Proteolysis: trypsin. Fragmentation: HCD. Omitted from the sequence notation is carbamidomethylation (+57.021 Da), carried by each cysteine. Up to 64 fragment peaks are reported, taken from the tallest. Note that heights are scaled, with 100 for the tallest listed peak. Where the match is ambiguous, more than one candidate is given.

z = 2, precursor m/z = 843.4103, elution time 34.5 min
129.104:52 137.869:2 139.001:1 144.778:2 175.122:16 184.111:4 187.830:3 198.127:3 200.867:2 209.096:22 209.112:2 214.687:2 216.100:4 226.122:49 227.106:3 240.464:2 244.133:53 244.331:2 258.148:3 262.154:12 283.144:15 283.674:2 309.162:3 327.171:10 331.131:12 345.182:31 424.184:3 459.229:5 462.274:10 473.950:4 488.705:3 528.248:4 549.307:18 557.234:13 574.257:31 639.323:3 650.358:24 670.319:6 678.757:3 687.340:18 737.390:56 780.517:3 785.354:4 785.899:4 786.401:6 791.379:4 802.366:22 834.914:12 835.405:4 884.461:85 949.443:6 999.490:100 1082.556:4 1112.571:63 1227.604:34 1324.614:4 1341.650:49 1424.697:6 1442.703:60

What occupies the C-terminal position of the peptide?
Arginine, i.e. R.

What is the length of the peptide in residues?
Residue count: 15.

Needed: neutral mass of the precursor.
1684.806 Da [(m/z − 1.00728) × 2].

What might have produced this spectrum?
N[Deamidated]KTNDLDFSTSSLSR
P(correct): 99%
Also possible: none close

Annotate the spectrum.
y1+ 175.122
int(TN) 216.100
b2-H2O+ 226.122
b2-NH3+ 227.106
b2+ 244.133
y2+ 262.154
b3-H2O+ 327.171
int(TND) 331.131
b3+ 345.182
b4+ 459.229
y4+ 462.274
y5+ 549.307
b5-NH3+ 557.234
b5+ 574.257
y6+ 650.358
b6-NH3+ 670.319
b6+ 687.340
y7+ 737.390
y14++ 785.899
y14++ isotope 786.401
b7+ 802.366
y8+ 884.461
b8+ 949.443
y9+ 999.490
y10+ 1112.571
y11+ 1227.604
y12-NH3+ 1324.614
y12+ 1341.650
y13+ 1442.703